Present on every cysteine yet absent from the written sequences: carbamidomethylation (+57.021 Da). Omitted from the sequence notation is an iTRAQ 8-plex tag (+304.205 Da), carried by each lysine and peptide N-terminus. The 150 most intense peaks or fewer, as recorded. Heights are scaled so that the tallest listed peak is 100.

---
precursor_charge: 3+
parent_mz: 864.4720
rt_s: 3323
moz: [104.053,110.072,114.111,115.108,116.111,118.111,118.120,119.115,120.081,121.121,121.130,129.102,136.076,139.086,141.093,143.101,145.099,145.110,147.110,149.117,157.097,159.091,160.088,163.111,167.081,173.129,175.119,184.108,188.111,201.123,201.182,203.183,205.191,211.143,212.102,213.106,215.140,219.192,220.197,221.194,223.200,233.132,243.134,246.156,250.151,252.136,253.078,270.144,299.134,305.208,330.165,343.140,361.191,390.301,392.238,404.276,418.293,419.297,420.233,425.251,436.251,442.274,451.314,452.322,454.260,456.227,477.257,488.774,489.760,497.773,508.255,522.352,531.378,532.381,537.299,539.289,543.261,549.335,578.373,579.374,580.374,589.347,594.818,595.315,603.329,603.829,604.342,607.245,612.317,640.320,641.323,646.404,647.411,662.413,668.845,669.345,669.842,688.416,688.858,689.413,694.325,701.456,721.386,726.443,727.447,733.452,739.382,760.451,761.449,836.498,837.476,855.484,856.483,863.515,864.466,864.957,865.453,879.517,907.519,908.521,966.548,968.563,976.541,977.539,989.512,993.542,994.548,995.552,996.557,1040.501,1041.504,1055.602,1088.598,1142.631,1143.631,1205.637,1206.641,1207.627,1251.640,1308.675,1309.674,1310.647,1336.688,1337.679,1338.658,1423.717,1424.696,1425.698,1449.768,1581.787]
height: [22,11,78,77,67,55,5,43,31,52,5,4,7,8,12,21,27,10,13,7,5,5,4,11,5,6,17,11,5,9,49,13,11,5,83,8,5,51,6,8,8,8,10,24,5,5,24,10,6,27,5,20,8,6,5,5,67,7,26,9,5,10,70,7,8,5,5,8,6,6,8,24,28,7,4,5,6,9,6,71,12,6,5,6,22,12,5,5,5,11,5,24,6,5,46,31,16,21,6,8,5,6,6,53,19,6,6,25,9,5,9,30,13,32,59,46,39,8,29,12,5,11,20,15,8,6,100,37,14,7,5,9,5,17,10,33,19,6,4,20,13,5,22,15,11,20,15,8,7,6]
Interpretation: LIDNFSPNMISSLEFGAK
Confidence: 99%
Molecular formula: C103[13C]14H187N27[15N]2O34S; Theoretical neutral mass: 2590.3926 Da; Matched intensity: 57%; Bond coverage: 16 of 17; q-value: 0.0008; Protein match: Pyrroline-5-carboxylate synthetase (C7M84_005978, A0A3R7SUC6); Precursor neutral mass: 2590.394 Da
Assignments: y1+ 451.31, y2+ 522.35, y3+ 579.37, y4+ 726.44, y5+ 855.48, y6+ 968.56, y7+ 1055.60, y8+ 1142.63, b1+ 418.29, b2+ 531.38, b3+ 646.40, b4+ 760.45, b5+ 907.52, b6+ 994.55, b8+ 1205.64, b9+ 1336.69, b10+ 1449.77, y5-H2O+ 837.48, b6-H2O+ 976.54, a1+ 390.30, a5+ 879.52, a6+ 966.55, p+++ 864.47, int. IS-CO 173.13, int. PN-CO 184.11, int. IS 201.12, int. PN 212.10, int. LE-CO 215.14, int. LE 243.13, int. SPN 299.13, int. SLE 330.17, int. PNM 343.14, int. PNMI 456.23, int. PNMIS 543.26, Imm-M 104.05, tag reporter 114.11, tag reporter 115.11, tag reporter 116.11, tag reporter 118.11, tag reporter 118.12, tag reporter 119.12, tag reporter 121.12, int. PN 13C 213.11, b1+ 13C 419.30, y1+ 13C 452.32, b2+ 13C 532.38, y3+ 13C 580.37, b3+ 13C 647.41, y4+ 13C 727.45, b4+ 13C 761.45, y5+ 13C 856.48, b5+ 13C 908.52, b6-H2O+ 13C 977.54, b6+ 13C 995.55, b6+ 13C2 996.56, y8+ 13C 1143.63, b8+ 13C 1206.64

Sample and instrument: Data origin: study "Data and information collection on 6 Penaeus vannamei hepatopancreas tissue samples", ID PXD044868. Organism(s): Penaeus vannamei. Experimental condition: material: hepatopancreas; treatment: white spot syndrome virus infection; time: 12 h post infection. The enzyme used for digestion was trypsin. The spectra were recorded on Q Exactive HF.